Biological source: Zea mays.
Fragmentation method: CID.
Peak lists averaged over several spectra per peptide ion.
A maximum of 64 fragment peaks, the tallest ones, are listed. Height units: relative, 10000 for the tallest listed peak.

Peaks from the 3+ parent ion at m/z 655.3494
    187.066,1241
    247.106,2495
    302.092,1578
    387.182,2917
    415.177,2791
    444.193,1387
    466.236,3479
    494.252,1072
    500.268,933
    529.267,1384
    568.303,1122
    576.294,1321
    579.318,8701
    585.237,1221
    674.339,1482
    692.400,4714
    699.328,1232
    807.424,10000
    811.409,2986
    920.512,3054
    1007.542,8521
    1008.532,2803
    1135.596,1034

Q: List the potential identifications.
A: ADDILSTLQSLDLIQYR
Match confidence: 0.99

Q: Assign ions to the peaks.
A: b(2) (187.07) | b(3) (302.09) | a(4) (387.18) | b(4) (415.18) | y(3) (466.24) | y(9)^2+ (568.30) | y(4) (579.32) | y(5) (692.40) | y(6) (807.42) | b(8)-H2O (811.41) | y(7) (920.51) | y(8) (1007.54) | y(8) M+1 (1008.53) | y(9) (1135.60)

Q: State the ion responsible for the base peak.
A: Peak m/z 807.424 -> y(6): the last 6 residues (DLIQYR), charge 1+.

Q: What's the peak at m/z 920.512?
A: The ion y(7) accounts for m/z 920.512: the last 7 residues (LDLIQYR), charge 1+.

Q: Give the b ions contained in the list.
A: b2, b3 and b4.